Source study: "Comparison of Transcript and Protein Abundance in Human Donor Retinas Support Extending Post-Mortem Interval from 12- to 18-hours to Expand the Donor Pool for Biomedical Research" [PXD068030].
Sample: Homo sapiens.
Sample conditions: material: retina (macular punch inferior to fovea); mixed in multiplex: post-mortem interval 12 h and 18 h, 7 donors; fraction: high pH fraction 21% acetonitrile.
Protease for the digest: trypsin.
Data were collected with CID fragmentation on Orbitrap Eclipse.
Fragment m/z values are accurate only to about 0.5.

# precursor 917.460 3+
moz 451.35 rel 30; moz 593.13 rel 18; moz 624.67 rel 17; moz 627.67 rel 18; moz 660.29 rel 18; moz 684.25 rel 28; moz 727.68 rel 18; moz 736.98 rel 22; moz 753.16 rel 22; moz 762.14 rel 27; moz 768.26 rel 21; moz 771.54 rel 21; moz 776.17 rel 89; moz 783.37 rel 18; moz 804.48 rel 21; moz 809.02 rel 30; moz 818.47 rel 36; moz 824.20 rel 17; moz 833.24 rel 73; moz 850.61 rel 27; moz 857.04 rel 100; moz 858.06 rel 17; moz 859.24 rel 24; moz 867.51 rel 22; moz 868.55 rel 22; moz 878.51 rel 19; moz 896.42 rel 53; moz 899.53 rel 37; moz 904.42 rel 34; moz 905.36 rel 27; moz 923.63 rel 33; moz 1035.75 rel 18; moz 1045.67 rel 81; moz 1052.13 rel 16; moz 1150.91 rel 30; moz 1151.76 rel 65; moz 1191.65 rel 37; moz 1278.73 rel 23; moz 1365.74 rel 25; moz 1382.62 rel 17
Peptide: (tmtpro)-LDDGHLN(deam)N(deam)SLSSPVQADVYFPR - moderate
Neutral mass: 2749.358 Da
Marked peaks:
867.51  y_7
1191.65  y_10
1278.73  y_11
1365.74  y_12
783.37  y_14++
1052.13  y_19++
736.98  b_11++
878.51  b_14++
1035.75  b_17++
771.54  b_12-H2O++